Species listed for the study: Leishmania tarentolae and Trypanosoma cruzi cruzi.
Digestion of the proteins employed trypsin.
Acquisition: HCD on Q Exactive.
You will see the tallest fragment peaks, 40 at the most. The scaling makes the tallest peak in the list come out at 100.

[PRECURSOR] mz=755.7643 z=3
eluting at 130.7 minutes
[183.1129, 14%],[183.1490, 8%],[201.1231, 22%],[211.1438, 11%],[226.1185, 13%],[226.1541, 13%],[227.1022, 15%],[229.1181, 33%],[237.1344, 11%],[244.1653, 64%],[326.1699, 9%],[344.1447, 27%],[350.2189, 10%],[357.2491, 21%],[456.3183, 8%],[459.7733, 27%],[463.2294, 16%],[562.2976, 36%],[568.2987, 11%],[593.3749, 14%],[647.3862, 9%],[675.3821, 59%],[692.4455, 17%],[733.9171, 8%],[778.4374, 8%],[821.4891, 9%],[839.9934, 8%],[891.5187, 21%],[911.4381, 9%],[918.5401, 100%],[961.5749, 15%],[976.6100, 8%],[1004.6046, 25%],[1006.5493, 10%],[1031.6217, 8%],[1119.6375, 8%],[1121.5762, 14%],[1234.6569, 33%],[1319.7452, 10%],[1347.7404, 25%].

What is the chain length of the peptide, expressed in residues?
The peptide is 19 residues long.

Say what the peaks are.
244.1653  y2 +PK
357.2491  y3 +L
456.3183  y4 +V
593.3749  y5 +H
692.4455  y6 +V
821.4891  y7 +E
918.5401  y8 +P
459.7733  y8^2+
1031.6217  y9 +L
961.5749  y16^2+
229.1181  b2 +LD
344.1447  b3 +D
911.4381  b7
1121.5762  b9 +PL
1234.6569  b10 +L
1347.7404  b11 +L
226.1541  y2-H2O
201.1231  a2
1319.7452  a11
183.1490  internal PL-CO
211.1438  internal PL
226.1185  internal PQ
227.1022  internal PE
237.1344  internal VH
326.1699  internal PEV
350.2189  internal HVL
463.2294  internal PEVH
562.2976  internal PEVHV
568.2987  internal PQWR
675.3821  internal PEVHVL
778.4374  internal PQWRPL

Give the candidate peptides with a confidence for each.
LDDPQWRPLLLPEVHVLPK
Posterior probability: 99%

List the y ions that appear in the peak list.
y2, y3, y4, y5, y6, y7, y8, y9 and y16.

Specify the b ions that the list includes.
b2, b3, b7, b9, b10 and b11.

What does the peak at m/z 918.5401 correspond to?
What appears at m/z 918.5401 is y8, namely the last 8 residues (PEVHVLPK), charge 1+.

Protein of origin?
Uncharacterized protein (LtaPh_1503300, A0A640KHI2, Leishmania tarentolae), residues 149 to 167.